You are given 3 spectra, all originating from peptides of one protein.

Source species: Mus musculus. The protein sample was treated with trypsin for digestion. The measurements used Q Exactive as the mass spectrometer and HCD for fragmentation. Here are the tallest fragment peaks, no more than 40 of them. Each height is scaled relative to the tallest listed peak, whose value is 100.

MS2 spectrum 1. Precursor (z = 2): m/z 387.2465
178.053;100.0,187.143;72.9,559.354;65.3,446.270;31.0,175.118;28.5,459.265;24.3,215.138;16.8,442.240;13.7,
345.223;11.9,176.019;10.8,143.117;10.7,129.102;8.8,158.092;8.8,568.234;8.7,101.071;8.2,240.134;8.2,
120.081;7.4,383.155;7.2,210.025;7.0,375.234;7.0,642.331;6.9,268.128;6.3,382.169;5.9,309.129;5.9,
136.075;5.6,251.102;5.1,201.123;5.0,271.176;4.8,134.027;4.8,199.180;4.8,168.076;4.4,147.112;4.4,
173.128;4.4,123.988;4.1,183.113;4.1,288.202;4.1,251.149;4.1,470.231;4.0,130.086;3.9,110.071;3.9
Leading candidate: TLIASIR (secure)
Matched peaks: a2 at 187.143; y5 at 559.354; y4 at 446.270; y1 at 175.118; b2 at 215.138; y1-NH3 at 158.092; y3 at 375.234; int(SI) at 201.123; y2-NH3 at 271.176; int(SI-CO) at 173.128; int(SI-H2O) at 183.113; y2 at 288.202

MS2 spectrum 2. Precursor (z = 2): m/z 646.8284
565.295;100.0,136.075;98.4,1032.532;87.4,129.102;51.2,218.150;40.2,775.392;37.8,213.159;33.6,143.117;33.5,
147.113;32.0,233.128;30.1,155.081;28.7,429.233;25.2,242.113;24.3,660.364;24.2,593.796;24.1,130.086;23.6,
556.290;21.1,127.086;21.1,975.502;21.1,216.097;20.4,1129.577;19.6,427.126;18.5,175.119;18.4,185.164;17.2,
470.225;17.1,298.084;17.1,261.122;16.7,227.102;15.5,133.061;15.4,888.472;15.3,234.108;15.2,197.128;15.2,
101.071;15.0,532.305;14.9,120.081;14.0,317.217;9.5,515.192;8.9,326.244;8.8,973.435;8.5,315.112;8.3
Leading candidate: YPGSLDQSQVAK (secure)
Matched peaks: y11++ at 565.295; Imm-Y at 136.075; y10 at 1032.532; y1-H2O at 129.102; y2 at 218.150; y7 at 775.392; y1 at 147.113; a2 at 233.128; int(PG) at 155.081; int(PGS) at 242.113; y6 at 660.364; y1-NH3 at 130.086; y11-H2O++ at 556.290; int(PG-CO) at 127.086; y9 at 975.502; int(QS) at 216.097; y11 at 1129.577; int(PGSLD) at 470.225; b2 at 261.122; y8 at 888.472; Imm-Q at 101.071; y5 at 532.305; y3 at 317.217

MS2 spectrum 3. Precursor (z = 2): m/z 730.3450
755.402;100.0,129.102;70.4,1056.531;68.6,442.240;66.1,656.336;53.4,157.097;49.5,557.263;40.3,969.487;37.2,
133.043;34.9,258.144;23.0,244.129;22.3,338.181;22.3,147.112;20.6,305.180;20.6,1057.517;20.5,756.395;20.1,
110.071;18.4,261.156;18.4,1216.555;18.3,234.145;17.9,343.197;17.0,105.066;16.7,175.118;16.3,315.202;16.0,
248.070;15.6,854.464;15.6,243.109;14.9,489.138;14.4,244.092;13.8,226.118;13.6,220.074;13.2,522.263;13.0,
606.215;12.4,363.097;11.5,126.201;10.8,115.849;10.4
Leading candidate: VGSC(cam)SDVVVDHASK (secure)
Matched peaks: y7 at 755.402; a2 at 129.102; y10 at 1056.531; y4 at 442.240; y6 at 656.336; b2 at 157.097; y5 at 557.263; y9 at 969.487; Imm-C(cam) at 133.043; b3 at 244.129; y1 at 147.112; y3 at 305.180; Imm-H at 110.071; y11 at 1216.555; y2 at 234.145; int(SC(cam)) at 248.070; y8 at 854.464; b3-H2O at 226.118; int(SC(cam)-CO) at 220.074; b6 at 606.215; int(C(cam)SD) at 363.097

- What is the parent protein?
  Beta-1,4 N-acetylgalactosaminyltransferase 1 (B4galnt1, Q09200).

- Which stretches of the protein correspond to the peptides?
  TLIASIR (294-300), VGSCSDVVVDHASK (473-486), YPGSLDQSQVAK (506-517).

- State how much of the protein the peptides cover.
  33 of 533 residues, which is 6%.